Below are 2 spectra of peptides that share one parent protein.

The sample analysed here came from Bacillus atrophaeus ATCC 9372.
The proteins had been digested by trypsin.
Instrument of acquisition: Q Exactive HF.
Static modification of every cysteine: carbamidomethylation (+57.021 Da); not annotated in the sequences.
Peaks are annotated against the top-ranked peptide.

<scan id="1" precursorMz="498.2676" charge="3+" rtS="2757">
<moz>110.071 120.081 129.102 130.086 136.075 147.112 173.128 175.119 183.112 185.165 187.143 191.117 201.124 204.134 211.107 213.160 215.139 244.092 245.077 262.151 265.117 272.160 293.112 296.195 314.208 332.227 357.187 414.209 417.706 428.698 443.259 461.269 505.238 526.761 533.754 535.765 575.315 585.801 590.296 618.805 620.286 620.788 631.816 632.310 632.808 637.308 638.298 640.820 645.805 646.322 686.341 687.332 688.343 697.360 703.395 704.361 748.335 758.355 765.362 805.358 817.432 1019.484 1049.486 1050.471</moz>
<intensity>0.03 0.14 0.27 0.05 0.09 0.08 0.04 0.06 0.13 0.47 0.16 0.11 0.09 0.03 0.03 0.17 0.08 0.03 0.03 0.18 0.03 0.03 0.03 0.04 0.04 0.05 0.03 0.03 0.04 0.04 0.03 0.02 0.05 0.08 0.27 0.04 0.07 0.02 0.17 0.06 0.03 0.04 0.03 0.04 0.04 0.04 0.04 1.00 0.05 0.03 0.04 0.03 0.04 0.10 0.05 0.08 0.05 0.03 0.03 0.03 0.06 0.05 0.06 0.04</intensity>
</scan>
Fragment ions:
640.820: y11^2
185.165: a2
533.754: y9^2
262.151: y2
213.160: b2
590.296: y10^2
187.143: int. IT-CO
697.360: y12^2
136.075: Imm-Y
215.139: int. IT
175.119: y1
505.238: y4
632.808: y11-NH3^2 13C
632.310: y11-NH3^2
314.208: b3
296.195: b3-H2O
631.816: y11-H2O^2
244.092: int. NE
758.355: y6-NH3
272.160: int. TLG
Top candidate: VITLGAYNRNESR (99%)

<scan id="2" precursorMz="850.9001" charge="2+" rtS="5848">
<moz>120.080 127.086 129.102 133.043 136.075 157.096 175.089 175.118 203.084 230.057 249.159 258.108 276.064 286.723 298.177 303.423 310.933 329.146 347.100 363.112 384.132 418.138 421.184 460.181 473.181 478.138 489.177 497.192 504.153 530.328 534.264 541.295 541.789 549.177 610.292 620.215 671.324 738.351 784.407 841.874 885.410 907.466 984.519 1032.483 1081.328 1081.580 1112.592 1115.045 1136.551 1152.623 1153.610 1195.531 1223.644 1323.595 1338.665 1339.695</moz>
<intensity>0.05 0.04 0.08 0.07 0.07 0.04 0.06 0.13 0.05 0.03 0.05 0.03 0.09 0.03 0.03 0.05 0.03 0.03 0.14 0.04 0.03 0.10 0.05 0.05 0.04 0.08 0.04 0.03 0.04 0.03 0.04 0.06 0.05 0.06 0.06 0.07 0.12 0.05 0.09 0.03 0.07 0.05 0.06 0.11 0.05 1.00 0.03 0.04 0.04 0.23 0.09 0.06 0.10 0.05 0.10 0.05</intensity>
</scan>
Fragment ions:
1081.580: y9
1152.623: y10
347.100: int. CDA
175.118: y1
671.324: y5
1338.665: y12
418.138: int. CDAA
1223.644: y11
276.064: int. CD
784.407: y6
478.138: b4
620.215: b6
133.043: Imm-C(cam)
541.295: y9^2
549.177: b5
984.519: y8
175.089: a2
203.084: b2
421.184: y3
534.264: y4
363.112: b3
841.874: precursor-H2O^2
258.108: int. DAA
Top candidate: AMCDAAPSIIHLMDR (99%)
Likely interfering peptide: TMM[Oxidation]QYFFQSSNFR, 2+, precursor 851.87. Ions: y5 610.292, y6 738.351, y7 885.410, y8 1032.483, y10 1323.595

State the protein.
succinate dehydrogenase (sdhA, A0ABM5M012).

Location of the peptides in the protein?
AMCDAAPSIIHLMDR (84-98), VITLGAYNRNESR (517-529).

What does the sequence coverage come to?
That is 28 of 586 residues, so 5%.